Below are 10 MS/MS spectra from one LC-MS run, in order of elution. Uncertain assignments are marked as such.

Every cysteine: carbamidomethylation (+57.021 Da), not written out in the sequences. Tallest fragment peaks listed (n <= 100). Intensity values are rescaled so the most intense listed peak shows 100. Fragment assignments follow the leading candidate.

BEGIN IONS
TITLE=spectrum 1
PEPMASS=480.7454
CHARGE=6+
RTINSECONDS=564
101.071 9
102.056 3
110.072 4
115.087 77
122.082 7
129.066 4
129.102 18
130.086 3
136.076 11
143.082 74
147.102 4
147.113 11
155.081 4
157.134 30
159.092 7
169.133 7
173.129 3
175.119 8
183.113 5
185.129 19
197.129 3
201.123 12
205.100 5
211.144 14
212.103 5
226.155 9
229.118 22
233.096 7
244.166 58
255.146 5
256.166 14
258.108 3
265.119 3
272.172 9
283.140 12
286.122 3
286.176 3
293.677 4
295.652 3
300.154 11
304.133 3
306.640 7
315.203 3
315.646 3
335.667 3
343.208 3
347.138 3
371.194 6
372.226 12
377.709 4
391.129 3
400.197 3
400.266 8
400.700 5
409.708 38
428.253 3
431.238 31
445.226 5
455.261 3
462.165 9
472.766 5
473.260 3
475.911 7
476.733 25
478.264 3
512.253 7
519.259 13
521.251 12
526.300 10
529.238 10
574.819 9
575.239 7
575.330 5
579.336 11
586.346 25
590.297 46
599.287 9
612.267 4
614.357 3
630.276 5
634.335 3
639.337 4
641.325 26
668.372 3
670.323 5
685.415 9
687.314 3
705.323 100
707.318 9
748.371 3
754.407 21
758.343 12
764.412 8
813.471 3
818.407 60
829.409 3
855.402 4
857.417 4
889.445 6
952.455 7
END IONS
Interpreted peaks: no ion series assigned
Likeliest peptide: no reliable match
A peptide near this m/z would explain some peaks: LATMAPGGAAGGGHSGK, charge 3, m/z 480.57; its peaks: 147.113 y1, 185.129 b2, 286.176 b3, 599.287 y7, 670.323 y8, 855.402 y11, 952.455 y12

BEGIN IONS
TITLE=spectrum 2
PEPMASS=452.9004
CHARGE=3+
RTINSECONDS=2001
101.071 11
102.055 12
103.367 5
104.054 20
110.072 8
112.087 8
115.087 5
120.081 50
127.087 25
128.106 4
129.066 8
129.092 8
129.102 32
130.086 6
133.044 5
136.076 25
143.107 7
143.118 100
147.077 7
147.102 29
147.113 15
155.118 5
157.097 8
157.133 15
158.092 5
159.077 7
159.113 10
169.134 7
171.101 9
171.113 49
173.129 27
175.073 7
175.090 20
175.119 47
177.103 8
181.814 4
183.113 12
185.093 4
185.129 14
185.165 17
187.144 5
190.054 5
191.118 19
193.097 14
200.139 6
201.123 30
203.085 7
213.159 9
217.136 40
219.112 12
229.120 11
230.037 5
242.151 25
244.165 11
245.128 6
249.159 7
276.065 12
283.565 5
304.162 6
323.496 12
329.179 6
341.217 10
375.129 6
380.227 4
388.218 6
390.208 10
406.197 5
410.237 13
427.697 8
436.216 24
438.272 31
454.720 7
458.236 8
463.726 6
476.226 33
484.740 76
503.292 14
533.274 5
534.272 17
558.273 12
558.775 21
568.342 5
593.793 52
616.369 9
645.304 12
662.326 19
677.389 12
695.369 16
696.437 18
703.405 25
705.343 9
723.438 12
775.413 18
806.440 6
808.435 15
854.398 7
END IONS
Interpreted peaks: 102.055 Imm-E, 112.087 Imm-R-NH3, 120.081 Imm-F, 133.044 Imm-C(cam), 143.118 a2, 158.092 y1-NH3, 171.113 b2, 175.119 y1, 242.151 b3, 304.162 y2, 427.697 y7-NH3++, 436.216 y7++, 458.236 y4, 476.226 y8-NH3++, 484.740 y8++, 558.273 y9++, 593.793 y10++, 854.398 y7-NH3
Likeliest peptide: AVAFPPCRPGER - 98%
Cleavages seen: 7 of 11; Order not shown by the fragments: A1-V2, P6-R8, P9-G10

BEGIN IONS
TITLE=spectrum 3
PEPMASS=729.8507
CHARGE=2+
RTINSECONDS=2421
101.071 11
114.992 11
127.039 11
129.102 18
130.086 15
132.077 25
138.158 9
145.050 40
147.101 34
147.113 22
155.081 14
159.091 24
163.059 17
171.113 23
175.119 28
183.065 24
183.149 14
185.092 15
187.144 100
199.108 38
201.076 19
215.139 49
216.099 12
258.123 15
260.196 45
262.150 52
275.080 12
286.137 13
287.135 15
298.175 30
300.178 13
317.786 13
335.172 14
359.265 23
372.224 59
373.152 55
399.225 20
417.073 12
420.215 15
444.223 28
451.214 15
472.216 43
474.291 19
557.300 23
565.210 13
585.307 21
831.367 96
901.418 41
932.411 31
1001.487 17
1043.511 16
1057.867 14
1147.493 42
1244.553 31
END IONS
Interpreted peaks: 101.071 Imm-Q, 171.113 a2, 175.119 y1, 199.108 b2, 262.150 y2, 298.175 internal-PIS, 399.225 b4, 831.367 y7, 932.411 y8, 1147.493 y10
Likeliest peptide: TPISQTPPEMDSR - 90%
Cleavages seen: 7 of 12; Protein: Ion transport domain-containing protein (CHLRE_06g278226v5, A0A2K3DP89); Order not shown by the fragments: T1-P2, P7-D11

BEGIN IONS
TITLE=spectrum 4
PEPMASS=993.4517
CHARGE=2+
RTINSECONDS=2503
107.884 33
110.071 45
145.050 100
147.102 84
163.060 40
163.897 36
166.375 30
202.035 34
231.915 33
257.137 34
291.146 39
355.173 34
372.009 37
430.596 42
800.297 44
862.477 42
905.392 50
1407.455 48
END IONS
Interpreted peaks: no ion series assigned
Likeliest peptide: unidentified

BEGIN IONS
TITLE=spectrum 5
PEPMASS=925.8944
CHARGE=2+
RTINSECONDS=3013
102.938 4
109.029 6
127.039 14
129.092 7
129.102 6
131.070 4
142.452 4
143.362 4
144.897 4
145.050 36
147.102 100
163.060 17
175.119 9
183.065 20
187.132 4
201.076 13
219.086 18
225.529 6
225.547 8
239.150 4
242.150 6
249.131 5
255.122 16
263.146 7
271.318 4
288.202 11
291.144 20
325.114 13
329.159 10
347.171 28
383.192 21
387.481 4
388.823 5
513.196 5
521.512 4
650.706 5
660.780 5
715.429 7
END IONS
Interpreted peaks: no ion series assigned
Likeliest peptide: unidentified

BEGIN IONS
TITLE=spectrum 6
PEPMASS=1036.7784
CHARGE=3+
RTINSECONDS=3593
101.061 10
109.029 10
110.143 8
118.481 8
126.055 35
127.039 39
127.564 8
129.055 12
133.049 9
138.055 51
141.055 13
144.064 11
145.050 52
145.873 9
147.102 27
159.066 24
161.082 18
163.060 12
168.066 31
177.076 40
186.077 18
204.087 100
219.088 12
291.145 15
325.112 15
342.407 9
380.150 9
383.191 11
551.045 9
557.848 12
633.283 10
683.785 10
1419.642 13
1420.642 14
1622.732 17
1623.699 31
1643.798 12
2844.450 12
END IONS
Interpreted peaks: no ion series assigned
Likeliest peptide: unidentified

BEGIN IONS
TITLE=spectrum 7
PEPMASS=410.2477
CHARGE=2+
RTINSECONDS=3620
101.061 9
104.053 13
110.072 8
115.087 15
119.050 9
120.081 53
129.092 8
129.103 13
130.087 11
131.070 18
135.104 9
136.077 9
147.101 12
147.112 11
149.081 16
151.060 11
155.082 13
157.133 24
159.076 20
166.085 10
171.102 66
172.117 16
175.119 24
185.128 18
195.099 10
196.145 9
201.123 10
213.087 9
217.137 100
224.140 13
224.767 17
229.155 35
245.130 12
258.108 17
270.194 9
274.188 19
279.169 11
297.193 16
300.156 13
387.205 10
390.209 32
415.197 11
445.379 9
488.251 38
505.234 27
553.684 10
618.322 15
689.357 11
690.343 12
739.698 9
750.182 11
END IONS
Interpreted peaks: no ion series assigned
Likeliest peptide: no peptide assigned

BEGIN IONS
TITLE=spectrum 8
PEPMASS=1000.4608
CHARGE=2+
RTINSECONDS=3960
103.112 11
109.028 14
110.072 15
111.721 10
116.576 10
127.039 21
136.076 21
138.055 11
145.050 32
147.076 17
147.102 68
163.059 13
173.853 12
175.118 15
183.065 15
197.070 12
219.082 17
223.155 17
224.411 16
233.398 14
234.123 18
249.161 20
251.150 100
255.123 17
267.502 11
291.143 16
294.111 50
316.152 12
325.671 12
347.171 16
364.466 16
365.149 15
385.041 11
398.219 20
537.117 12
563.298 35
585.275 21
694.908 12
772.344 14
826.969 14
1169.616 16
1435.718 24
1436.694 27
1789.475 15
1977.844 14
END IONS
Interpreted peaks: no ion series assigned
Likeliest peptide: none found

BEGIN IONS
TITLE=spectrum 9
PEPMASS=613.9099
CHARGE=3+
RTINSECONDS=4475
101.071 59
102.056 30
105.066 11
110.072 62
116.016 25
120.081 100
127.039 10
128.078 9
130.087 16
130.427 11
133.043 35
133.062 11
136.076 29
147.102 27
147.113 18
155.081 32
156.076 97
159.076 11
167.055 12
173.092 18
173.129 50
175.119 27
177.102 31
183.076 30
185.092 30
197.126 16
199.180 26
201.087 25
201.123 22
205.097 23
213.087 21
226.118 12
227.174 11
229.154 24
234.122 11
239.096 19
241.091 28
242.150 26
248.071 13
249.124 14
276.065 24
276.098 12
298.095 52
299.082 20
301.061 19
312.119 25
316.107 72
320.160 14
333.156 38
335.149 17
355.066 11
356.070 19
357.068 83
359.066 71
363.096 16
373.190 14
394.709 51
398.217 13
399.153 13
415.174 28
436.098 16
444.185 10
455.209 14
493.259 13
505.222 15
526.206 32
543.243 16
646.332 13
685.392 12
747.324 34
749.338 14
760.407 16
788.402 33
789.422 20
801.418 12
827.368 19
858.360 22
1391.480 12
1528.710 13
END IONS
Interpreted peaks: no ion series assigned
Likeliest peptide: unknown

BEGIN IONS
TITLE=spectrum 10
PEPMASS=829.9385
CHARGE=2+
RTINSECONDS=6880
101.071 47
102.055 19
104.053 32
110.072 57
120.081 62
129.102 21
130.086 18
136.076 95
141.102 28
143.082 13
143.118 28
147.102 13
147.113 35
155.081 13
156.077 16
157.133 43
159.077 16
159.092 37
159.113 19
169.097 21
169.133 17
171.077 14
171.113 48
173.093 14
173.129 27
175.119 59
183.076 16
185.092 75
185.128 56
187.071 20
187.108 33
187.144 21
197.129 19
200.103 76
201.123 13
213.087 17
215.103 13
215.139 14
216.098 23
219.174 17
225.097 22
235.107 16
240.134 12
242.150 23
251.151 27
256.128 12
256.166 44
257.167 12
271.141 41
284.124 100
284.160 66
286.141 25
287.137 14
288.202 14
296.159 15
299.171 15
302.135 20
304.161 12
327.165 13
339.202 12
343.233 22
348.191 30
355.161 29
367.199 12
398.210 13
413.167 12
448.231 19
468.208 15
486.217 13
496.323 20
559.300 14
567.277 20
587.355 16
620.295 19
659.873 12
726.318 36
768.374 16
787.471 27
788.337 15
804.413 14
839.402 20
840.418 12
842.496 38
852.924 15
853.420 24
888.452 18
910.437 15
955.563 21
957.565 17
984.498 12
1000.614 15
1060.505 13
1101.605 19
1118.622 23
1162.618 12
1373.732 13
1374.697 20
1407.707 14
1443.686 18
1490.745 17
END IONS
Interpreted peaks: no ion series assigned
Likeliest peptide: no confident match

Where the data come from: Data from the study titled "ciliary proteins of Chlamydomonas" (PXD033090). The sample under study is from Chlamydomonas reinhardtii. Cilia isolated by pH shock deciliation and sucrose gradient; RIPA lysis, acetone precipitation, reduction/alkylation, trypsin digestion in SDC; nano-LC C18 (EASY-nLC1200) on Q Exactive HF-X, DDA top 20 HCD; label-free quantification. Recorded for this sample: strain: 21gr (CC-1690, mt+); genotype: wild type; material: cilia. Peptides were generated by digestion with trypsin. The peptide ions were fragmented by HCD.